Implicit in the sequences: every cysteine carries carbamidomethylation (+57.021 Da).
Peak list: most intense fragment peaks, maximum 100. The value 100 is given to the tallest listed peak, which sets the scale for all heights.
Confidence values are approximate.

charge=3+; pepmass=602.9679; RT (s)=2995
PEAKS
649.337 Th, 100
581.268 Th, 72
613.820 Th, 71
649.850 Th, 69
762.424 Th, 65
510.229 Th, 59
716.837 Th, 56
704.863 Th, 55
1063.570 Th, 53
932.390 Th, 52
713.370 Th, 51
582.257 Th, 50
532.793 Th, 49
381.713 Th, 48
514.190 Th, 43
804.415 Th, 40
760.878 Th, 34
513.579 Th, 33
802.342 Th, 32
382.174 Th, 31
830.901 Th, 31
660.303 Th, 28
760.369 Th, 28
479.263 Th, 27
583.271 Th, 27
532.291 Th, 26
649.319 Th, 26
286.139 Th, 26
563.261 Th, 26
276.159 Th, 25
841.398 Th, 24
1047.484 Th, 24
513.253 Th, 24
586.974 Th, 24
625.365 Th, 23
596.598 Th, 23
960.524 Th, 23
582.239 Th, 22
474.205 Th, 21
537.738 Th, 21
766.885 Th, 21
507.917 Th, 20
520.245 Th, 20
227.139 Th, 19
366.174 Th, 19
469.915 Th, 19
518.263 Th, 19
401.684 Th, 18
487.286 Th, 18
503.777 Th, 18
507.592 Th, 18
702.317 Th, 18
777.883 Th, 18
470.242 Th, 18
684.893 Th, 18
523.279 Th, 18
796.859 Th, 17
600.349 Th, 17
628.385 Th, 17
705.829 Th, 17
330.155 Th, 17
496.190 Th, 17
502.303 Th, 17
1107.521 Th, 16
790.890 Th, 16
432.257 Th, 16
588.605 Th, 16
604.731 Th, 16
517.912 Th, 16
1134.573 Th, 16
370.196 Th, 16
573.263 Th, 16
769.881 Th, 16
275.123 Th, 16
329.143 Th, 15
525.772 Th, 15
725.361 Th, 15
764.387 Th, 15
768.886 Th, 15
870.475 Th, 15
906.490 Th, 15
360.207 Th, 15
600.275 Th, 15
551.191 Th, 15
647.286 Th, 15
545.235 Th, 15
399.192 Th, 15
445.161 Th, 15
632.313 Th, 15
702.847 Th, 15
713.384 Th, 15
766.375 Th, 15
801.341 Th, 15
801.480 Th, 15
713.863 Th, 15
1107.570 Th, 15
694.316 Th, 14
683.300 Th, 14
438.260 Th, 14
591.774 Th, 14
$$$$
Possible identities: {"QAAE[-18.0106]QAYGMLHHLVEK": "85%"}
Modified residues: dehydration on E4 | Calculated mass: 1805.8883 Da | Bond coverage: 14 of 15 | Neutral mass: 1805.882 Da | Order taken from the database: Q1-A2
Annotated peaks: int(HH) = 275.123, y2 = 276.159, y6²⁺ = 381.713, b4 = 382.174, y7²⁺ = 438.260, int(HLVE) = 479.263, y8²⁺ = 503.777, b5 = 510.229, y9-H2O²⁺ = 523.279, y9²⁺ = 532.291, b6-H2O = 563.261, b6 = 581.268, b11²⁺ = 591.774, y10²⁺ = 613.820, y5 = 625.365, y11²⁺ = 649.337, b12²⁺ = 660.303, y12-NH3²⁺ = 704.863, y12²⁺ = 713.370, b13²⁺ = 716.837, y13-NH3²⁺ = 760.369, y6 = 762.424, b14²⁺ = 766.375, y13²⁺ = 768.886, b8 = 801.341, y14²⁺ = 804.415, b15²⁺ = 830.901, b9 = 932.390, y9 = 1063.570

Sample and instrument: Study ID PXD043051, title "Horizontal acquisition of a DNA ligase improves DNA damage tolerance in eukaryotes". Source organism: Adineta vaga. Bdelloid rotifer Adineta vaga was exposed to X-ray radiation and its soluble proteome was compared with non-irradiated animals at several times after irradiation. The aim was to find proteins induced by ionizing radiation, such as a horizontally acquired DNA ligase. Sample details: material: whole animal soluble protein extract. The protease here was trypsin. Data were collected on timsTOF Pro.